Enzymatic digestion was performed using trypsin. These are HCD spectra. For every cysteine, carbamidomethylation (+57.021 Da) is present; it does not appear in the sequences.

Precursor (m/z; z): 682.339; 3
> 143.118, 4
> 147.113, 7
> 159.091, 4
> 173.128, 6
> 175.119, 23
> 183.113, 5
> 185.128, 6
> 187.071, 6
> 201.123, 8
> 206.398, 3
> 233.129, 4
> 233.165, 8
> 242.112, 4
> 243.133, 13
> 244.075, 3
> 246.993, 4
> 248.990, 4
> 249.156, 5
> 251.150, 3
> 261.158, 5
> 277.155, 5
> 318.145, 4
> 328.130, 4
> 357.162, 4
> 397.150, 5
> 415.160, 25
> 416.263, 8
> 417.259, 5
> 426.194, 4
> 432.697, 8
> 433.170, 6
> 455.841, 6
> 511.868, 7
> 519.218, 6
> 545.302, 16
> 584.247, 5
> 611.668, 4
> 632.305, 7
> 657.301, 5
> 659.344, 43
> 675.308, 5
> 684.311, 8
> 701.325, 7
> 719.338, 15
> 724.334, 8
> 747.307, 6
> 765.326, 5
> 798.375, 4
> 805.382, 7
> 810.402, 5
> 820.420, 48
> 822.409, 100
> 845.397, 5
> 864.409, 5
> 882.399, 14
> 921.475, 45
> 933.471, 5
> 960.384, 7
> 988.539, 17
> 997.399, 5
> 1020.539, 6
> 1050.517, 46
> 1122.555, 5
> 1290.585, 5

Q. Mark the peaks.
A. y1 (175.119) | y3 (416.263) | y4 (545.302) | y5 (659.344) | y6 (822.409) | y7 (921.475) | y8 (1050.517) | b6 (632.305) | b7 (719.338) | b8 (882.399) | y6-NH3 (805.382) | b7-H2O (701.325) | internal LE (243.133) | internal YL (277.155)

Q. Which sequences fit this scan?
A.
  ICSTAVSYLEVYNEQIR [near certain]

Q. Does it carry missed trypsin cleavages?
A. Count: 0.

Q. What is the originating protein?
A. Kinesin-like protein KIF18A (KIF18A, Q8NI77), residues 152 to 168.

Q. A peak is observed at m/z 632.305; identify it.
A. Peak at m/z 632.305, assigned b6: the first 6 residues (ICSTAV), charge 1+.